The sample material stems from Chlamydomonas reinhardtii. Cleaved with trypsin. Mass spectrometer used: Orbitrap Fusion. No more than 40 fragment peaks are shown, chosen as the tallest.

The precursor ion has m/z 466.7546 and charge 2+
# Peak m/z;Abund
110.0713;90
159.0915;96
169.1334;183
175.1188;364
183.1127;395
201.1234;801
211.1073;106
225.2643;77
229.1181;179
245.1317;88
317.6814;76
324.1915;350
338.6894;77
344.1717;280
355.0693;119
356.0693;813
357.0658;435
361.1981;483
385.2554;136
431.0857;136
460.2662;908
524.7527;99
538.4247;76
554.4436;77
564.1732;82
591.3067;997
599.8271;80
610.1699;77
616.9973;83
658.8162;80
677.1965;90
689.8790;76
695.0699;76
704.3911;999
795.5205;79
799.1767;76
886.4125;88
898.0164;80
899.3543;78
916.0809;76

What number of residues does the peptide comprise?
Number of residues: 7.

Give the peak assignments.
y1+ +R 175.1188 | y2+ +W 361.1981 | y3+ +V 460.2662 | y4+ +M 591.3067 | y5+ +L 704.3911 | b2+ +EV 229.1181 | y2-NH3+ 344.1717 | b2-H2O+ 211.1073 | b3-H2O+ 324.1915 | a2+ 201.1234 | LM internal 245.1317 | immonium W 159.0915

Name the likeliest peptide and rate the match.
EVLMVWR
Chance of being right: 0.99

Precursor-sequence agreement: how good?
A theoretical m/z of 466.7548 puts the error at -0.3 ppm.